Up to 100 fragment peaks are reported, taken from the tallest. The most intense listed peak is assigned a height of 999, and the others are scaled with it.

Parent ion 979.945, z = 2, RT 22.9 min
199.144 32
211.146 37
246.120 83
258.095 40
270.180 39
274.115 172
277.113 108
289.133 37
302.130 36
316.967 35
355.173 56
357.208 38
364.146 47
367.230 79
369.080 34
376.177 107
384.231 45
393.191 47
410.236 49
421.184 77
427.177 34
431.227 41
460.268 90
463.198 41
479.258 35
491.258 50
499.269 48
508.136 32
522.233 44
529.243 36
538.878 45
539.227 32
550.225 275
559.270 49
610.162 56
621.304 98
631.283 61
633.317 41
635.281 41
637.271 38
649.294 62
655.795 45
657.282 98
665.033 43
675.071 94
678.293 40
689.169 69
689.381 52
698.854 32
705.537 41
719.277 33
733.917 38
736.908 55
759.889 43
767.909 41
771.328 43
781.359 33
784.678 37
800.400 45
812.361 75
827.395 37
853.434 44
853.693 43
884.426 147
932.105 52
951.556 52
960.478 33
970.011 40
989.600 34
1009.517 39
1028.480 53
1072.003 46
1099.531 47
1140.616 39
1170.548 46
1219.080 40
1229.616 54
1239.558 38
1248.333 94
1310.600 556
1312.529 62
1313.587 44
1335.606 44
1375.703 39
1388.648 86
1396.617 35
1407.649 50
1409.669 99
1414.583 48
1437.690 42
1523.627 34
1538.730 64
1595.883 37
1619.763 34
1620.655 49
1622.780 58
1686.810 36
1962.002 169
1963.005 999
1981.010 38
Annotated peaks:
393.191 y3 +SMR
771.328 y6 +SQY
884.426 y7 +L
1310.600 y11
655.795 y11 2+
1409.669 y12 +V
1538.730 y13 +E
274.115 b2 +SW
421.184 b3 +F
550.225 b4 +E
649.294 b5 +V
289.133 y2-NH3
539.227 y4-NH3
631.283 b5-H2O
1170.548 b10-H2O
246.120 a2
522.233 a4
621.304 a5
427.177 internal PDVD
463.198 internal WFE
Call: SWFEVPDVDLSQYSMR
ID confidence: very likely, 90%
PTMs: none; Formula: C88H127N21O28S; Bond coverage: 7 of 15; Precursor neutral mass: 1957.875 Da; Order taken from the database: S1-W2, P6-D9, S11-Y13, S14-R16

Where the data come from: Taxon: Halobacterium salinarum NRC-1. Conditions of this sample: strain: NRC-1; material: cell envelope extract; extract: cell envelope proteins, tryptic digest. Digestion enzyme: trypsin. Tandem mass spectra were obtained on maXis.